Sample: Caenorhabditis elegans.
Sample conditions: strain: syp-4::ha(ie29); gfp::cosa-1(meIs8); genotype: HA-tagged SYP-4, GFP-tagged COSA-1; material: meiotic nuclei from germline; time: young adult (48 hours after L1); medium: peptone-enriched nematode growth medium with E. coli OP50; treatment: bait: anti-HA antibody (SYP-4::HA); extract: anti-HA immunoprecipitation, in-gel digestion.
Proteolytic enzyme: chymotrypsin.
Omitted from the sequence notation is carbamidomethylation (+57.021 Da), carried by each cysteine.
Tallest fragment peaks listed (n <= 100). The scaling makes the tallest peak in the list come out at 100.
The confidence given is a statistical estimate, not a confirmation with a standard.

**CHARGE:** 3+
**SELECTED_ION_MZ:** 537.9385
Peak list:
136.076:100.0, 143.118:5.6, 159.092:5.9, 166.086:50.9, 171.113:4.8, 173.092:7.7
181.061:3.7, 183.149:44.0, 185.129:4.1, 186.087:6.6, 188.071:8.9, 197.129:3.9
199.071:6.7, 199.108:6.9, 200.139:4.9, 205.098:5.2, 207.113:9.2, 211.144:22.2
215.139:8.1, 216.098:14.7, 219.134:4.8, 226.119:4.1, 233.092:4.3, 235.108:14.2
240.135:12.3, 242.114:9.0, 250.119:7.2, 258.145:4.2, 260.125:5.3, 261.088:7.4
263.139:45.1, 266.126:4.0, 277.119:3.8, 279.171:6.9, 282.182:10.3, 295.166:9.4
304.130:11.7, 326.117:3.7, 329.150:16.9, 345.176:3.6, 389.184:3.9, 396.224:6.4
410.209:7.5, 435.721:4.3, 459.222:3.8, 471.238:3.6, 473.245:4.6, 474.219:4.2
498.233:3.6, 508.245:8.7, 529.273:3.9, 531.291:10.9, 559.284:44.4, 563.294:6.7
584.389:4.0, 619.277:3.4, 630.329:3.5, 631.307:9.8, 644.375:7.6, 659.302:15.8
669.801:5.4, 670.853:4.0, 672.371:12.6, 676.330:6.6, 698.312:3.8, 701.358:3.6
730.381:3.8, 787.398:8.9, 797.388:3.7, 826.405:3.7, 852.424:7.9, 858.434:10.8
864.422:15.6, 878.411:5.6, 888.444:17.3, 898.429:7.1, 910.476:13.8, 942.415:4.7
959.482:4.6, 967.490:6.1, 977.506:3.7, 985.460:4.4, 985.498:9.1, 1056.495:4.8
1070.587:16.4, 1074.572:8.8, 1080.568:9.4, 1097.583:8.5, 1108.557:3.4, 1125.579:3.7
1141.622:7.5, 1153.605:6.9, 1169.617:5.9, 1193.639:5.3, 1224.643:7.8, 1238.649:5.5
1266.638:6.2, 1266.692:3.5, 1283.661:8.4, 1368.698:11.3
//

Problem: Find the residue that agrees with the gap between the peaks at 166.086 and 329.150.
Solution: With a residue mass of 163.063, tyrosine (Y) matches the gap of 163.064.

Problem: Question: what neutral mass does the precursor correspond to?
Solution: A neutral mass of 1610.794 Da follows from (m/z − 1.00728) × 3.

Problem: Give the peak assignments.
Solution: 166.09 -> y1 +F; 329.15 -> y2 +Y; 258.15 -> b2 +KE; 345.18 -> b3 +S; 173.09 -> b3++; 474.22 -> b4 +E; 266.13 -> b5++ +G; 659.30 -> b7 +GA; 787.40 -> b8 +K; 888.44 -> b9 +T; 985.50 -> b10 +P; 1169.62 -> b12 +IA; 1283.66 -> b13 +N; 240.14 -> b2-H2O; 435.72 -> b9-H2O++; 967.49 -> b10-H2O; 1080.57 -> b11-H2O; 1266.64 -> b13-NH3; 631.31 -> a7; 1141.62 -> a12; 186.09 -> internal GGA; 282.18 -> internal PIA; 396.22 -> internal PIAN; 559.28 -> internal PIANY; 136.08 -> imm. Y

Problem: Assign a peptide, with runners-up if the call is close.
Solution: KESEGGAKTPIANYF (99%)

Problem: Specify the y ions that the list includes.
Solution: y1 and y2.